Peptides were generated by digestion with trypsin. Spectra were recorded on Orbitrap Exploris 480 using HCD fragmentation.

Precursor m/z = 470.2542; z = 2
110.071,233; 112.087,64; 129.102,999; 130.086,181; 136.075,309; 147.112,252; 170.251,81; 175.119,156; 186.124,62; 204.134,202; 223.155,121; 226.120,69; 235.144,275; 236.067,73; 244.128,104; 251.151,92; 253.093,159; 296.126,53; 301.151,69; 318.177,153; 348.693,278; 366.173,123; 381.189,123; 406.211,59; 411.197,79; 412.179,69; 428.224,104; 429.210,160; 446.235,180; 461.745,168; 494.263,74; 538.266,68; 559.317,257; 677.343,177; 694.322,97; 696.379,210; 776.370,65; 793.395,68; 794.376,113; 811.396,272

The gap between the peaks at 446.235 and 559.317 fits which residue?
Subtraction gives 113.082, which matches the residue mass of leucine or isoleucine (L/I) (113.084).

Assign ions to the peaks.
{"110.071": "Imm-H", "129.102": "y1-18", "130.086": "y1-17", "147.112": "y1", "186.124": "y2-18", "204.134": "y2", "223.155": "int(HI-28)", "226.120": "b2-18", "244.128": "b2", "251.151": "int(HI)", "253.093": "int(DH)", "301.151": "y3-17", "318.177": "y3", "348.693": "y6(2+)", "381.189": "b3", "406.211": "y7(2+)", "428.224": "y4-18", "429.210": "y4-17", "446.235": "y4", "461.745": "parent-17(2+)", "494.263": "b4", "559.317": "y5", "696.379": "y6", "776.370": "b7-17", "793.395": "b7", "794.376": "y7-17", "811.396": "y7"}

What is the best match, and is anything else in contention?
KDHIQNGK [confident]

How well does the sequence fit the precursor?
The error is +0.5 ppm, given a calculated m/z of 470.2540.

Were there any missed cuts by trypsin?
The sequence shows 1: after K1.

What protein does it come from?
Nucleolar RNA helicase 2 (DDX21, Q9NR30), residues 320 to 327.

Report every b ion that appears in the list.
b2, b3, b4 and b7.